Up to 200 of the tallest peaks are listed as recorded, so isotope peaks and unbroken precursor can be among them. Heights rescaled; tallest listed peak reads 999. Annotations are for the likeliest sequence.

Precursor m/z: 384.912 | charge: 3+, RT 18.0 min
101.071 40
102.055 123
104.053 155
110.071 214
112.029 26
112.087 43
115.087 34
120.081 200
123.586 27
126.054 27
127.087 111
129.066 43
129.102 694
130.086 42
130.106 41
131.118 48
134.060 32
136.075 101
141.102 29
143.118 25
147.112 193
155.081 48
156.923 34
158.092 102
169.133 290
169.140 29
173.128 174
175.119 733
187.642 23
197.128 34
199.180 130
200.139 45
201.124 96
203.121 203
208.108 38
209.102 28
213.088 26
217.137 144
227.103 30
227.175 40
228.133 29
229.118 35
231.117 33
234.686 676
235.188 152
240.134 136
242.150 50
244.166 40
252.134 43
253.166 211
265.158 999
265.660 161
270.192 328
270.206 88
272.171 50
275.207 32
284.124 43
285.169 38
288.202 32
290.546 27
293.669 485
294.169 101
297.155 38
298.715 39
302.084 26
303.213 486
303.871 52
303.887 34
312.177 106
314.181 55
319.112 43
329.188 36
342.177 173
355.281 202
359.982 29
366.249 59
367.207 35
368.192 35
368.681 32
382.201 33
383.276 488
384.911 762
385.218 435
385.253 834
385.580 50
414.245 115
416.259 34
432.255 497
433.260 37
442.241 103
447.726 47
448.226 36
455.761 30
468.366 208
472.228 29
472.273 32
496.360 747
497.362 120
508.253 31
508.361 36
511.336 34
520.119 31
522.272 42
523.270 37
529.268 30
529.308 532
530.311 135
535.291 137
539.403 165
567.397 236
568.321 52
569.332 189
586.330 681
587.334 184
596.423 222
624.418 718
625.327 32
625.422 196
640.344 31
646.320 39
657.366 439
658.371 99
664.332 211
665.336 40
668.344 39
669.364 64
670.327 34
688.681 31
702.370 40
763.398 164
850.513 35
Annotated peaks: 101.071 (internal-AG-CO) | 102.055 (E immonium) | 112.087 (R-NH3 immonium) | 127.087 (b2-NH3 2+) | 129.066 (internal-AG) | 155.081 (internal-GP) | 158.092 (y1-NH3) | 175.119 (y1) | 199.180 (internal-LI-CO) | 227.103 (internal-PE) | 227.175 (internal-LI) | 242.150 (internal-IAG) | 253.166 (b2-NH3) | 265.158 (y4 2+) | 265.660 (y4 2+ isotope) | 270.192 (b2) | 284.124 (internal-GPE) | 293.669 (y5 2+) | 294.169 (y5 2+ isotope) | 303.213 (y2) | 329.188 (y6 2+) | 355.281 (a3) | 366.249 (b3-NH3) | 383.276 (b3) | 384.911 (p 3+) | 414.245 (y3-H2O) | 432.255 (y3) | 433.260 (y3 isotope) | 468.366 (a4) | 496.360 (b4) | 497.362 (b4 isotope) | 529.308 (y4) | 530.311 (y4 isotope) | 539.403 (a5) | 567.397 (b5) | 568.321 (y5-H2O) | 586.330 (y5) | 587.334 (y5 isotope) | 596.423 (a6) | 624.418 (b6) | 625.422 (b6 isotope) | 640.344 (y6-NH3) | 657.366 (y6) | 658.371 (y6 isotope) | 850.513 (b8)
Candidate peptides:
  LRLIAGPEKR | very strong
Mods: none; Chemical formula: C51H93N17O13; Share of listed intensity explained: 58%; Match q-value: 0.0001; Protein's organism: Homo sapiens; Measured neutral mass: 1151.714 Da; Stretches of unproven order: L1-R2

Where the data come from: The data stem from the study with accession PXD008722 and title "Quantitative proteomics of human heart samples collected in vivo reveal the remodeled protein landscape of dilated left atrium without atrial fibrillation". Source species: Homo sapiens. Sample details: material: right atrium biopsy; clinical group: mitral valve regurgitation; fraction: 5. The peptides come from proteins digested with trypsin. Data were collected with HCD fragmentation on Q Exactive.